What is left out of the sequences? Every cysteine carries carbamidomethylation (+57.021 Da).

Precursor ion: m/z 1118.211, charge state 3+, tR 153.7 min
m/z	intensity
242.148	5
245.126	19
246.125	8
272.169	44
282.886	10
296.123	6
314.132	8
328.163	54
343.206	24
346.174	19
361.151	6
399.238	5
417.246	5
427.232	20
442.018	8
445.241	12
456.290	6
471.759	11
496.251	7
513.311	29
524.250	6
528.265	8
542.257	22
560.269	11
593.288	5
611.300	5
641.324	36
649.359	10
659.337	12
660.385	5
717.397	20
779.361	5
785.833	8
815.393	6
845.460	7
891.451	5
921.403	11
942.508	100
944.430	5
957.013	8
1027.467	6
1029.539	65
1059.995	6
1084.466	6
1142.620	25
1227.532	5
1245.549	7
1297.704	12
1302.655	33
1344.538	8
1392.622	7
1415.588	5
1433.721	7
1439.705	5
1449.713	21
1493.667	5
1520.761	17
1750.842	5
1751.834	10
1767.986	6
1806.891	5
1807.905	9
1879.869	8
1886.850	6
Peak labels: 242.148 internal GLA, 245.126 internal PF, 272.169 y2, 296.123 internal PDT-H2O, 314.132 internal PDT, 328.163 internal PFT-H2O, 343.206 y3, 346.174 internal PFT, 361.151 internal CLS, 445.241 internal VPFT, 456.290 y4, 471.759 y9(2+), 513.311 y5, 528.265 internal PDTIT, 542.257 b5-H2O, 560.269 b5, 641.324 b6-H2O, 659.337 b6, 660.385 y6, 717.397 y7, 845.460 y8, 942.508 y9, 1029.539 y10, 1142.620 y11, 1302.655 y12, 1449.713 y13, 1520.761 y14, 1750.842 y16, 1879.869 y17
Likeliest peptide: DVPFTVPDTITTWETEAFCLSPQGFGLAPR - 0.99
Modifications: only the fixed ones
Source protein: Alpha-2-macroglobulin bait region domain-containing protein (LOC115568978, A0A671UBV1)
Residues: 762-791
Species: Sparus aurata
Residues the ladder does not order: D1-T5, P7-W13, T15-E16, P29-R30

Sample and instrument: Species: Sparus aurata. Sample details: material: skin mucus; treatment: hypoxia. Proteins were cut into peptides with trypsin. For these measurements the instrument was Q Exactive.